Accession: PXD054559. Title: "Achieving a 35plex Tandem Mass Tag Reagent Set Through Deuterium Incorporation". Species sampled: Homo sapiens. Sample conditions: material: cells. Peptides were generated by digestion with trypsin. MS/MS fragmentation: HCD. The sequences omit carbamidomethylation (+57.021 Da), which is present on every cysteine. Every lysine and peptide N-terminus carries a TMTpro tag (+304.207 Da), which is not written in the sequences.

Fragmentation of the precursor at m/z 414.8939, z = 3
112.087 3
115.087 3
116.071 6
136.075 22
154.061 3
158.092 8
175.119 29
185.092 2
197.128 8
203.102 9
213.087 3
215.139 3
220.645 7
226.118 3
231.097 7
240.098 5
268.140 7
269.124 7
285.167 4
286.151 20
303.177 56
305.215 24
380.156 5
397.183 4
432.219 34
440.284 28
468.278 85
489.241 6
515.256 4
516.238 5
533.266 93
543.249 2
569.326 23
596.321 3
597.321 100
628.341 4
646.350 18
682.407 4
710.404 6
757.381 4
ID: YEITEQR (confidence 99%)
Mods: only the fixed ones
Precursor mass error: +1.8 ppm
Share of listed intensity explained: 91%
Taxon: Homo sapiens
Order not fixed by the main ion series: none
Matched peaks:
imm(R-17) 112.087
imm(Y) 136.075
y1-17 158.092
y1 175.119
internal IT-18 197.128
internal TE-28 203.102
internal TE-18 213.087
internal IT 215.139
internal TE 231.097
y2-18 285.167
y2-17 286.151
y2 303.177
tag ion 305.215
y3 432.219
a1 440.284
b1 468.278
y4-18 515.256
y4-17 516.238
y4 533.266
a2 569.326
b2 597.321
y5-18 628.341
y5 646.350
a3 682.407
b3 710.404
y6-18 757.381